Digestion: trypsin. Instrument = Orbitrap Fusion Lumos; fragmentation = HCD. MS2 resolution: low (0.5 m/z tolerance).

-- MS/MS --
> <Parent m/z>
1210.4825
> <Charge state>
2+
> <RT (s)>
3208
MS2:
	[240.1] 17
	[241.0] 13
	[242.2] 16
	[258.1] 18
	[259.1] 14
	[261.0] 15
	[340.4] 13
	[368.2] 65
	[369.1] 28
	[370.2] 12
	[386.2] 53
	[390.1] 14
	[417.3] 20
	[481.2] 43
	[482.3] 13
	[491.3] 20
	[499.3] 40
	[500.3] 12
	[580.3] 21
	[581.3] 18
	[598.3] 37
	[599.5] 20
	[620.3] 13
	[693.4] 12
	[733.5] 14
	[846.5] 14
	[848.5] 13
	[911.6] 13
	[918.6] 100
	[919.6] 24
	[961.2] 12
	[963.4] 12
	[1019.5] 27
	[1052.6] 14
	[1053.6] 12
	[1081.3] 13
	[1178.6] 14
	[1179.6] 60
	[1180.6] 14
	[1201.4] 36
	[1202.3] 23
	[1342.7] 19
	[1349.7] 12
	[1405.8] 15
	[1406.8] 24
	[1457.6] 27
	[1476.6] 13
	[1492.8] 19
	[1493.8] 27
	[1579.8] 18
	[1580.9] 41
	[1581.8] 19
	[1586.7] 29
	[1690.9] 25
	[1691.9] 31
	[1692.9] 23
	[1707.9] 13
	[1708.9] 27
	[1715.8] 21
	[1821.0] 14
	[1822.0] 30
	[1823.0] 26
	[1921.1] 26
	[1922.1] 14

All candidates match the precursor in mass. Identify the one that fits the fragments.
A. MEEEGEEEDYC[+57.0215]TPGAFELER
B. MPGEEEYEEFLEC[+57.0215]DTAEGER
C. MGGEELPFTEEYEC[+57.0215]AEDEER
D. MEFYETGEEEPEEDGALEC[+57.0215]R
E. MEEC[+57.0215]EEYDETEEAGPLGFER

A, which is MEEEGEEEDYC[+57.0215]TPGAFELER.

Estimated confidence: near certain, 99%
Peak annotations:
b2 261.0
b3 390.1
y3 417.3
a4 491.3
y5 693.4
y8 918.6
y8 iso1 919.6
b8 963.4
y9 1019.5
y10 1179.6
y10 iso1 1180.6
p-18(2+) 1201.4
y11 1342.7
y12 1457.6
y13 1586.7
y14 1715.8